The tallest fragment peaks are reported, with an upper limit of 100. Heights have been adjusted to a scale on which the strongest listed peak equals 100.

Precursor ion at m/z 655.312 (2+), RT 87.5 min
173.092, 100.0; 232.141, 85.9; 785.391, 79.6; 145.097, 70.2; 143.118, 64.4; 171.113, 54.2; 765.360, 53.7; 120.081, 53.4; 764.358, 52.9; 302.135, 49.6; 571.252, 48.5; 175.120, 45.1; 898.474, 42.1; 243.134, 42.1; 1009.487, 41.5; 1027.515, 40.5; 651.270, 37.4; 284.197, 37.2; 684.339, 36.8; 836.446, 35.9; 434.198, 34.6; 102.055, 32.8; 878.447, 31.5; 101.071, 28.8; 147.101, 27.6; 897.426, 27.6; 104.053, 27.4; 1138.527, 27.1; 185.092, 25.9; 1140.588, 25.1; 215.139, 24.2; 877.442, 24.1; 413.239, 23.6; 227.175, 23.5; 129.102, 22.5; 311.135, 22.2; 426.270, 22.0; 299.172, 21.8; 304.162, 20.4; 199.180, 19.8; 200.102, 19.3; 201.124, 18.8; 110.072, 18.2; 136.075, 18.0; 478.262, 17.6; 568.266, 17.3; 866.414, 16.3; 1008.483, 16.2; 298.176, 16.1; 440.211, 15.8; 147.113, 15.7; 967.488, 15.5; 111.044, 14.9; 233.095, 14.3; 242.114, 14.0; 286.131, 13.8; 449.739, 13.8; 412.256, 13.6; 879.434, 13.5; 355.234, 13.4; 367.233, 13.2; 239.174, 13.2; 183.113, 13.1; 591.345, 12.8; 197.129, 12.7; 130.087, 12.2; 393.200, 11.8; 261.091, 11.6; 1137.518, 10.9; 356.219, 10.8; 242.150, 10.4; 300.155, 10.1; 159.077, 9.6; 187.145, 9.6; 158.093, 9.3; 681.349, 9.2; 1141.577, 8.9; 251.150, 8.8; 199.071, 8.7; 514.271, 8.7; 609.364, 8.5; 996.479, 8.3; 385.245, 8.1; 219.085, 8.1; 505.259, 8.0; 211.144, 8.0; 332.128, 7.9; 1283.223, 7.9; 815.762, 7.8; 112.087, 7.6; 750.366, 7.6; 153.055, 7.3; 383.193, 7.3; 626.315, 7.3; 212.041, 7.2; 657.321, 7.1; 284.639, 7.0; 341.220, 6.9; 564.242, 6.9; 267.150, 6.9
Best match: TAEMLLSMEER
Match probability: 99%
Mods: none
Chemical formula: C53H92N14O20S2
Calculated mass: 1308.6054 Da
Intensity explained: 23%
Order taken from the database: T1-A2, M8-E9
Explained peaks:
175.120: y1 +R
304.162: y2 +E
564.242: y4 +ME
651.270: y5 +S
764.358: y6 +L
877.442: y7 +L
1008.483: y8 +M
1137.518: y9 +E
173.092: b2 +TA
302.135: b3 +E
158.093: y1-NH3
145.097: a2
332.128: int(AEM)
102.055: immonium E
104.053: immonium M
112.087: immonium R-NH3
Looks chimeric with: GILELTLHSDGR (2+, m/z 655.86): b2 171.113, y2 232.141, b3 284.197, b4 413.239, y4 434.198, y6 684.339, y7 785.391, y8 898.474, y9 1027.515

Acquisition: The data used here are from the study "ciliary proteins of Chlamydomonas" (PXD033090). Sample: Chlamydomonas reinhardtii. Experimental condition: strain: 21gr (CC-1690, mt+); genotype: wild type; material: cilia. Protein cleavage by trypsin. Instrument: Q Exactive HF; fragmentation: HCD.